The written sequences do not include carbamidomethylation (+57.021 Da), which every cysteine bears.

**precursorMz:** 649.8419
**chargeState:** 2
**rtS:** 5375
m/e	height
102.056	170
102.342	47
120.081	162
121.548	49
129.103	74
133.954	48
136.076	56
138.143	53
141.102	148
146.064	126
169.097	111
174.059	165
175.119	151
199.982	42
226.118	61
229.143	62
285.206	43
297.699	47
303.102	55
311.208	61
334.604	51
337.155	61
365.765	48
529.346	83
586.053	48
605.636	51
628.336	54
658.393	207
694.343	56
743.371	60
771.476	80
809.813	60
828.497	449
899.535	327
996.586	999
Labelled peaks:
175.119  y1 +R
529.346  y4 +QIL
658.393  y5 +E
771.476  y6 +L
828.497  y7 +G
899.535  y8 +A
996.586  y9 +P
174.059  b1 +(+42.01)-M
303.102  b2 +E
146.064  a1
141.102  internal PA-CO
169.097  internal PA
226.118  internal PAG
102.056  imm. E
Putative peptide: (+42.01)-MEPAGLEQILR
Probability correct: 99%
Modified residues: acetylation on the N-terminus
Calculated mass: 1297.6700 Da
Intensity explained: 72%
Cleavages seen: 8 of 10
Order not fixed by the main ion series: Q8-L10

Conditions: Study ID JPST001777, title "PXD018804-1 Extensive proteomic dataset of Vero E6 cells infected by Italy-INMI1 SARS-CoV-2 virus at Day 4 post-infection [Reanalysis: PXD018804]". Proteomic profiling of Vero E6 cells infected with the SARS-CoV-2 isolate Italy-INMI1, aimed at defining viral peptides suitable for detection. Cells were harvested 4 days after infection at a multiplicity of infection of 0.01. Recorded for this sample: organism: Chlorocebus sabaeus and SARS-CoV-2; strain: Vero E6 cells; virus isolate Italy-INMI1; material: cells; treatment: SARS-CoV-2 infection; dose: multiplicity of infection 0.01; time: 4 days post-infection. For digestion, trypsin was used. Acquisition was done on Q Exactive HF.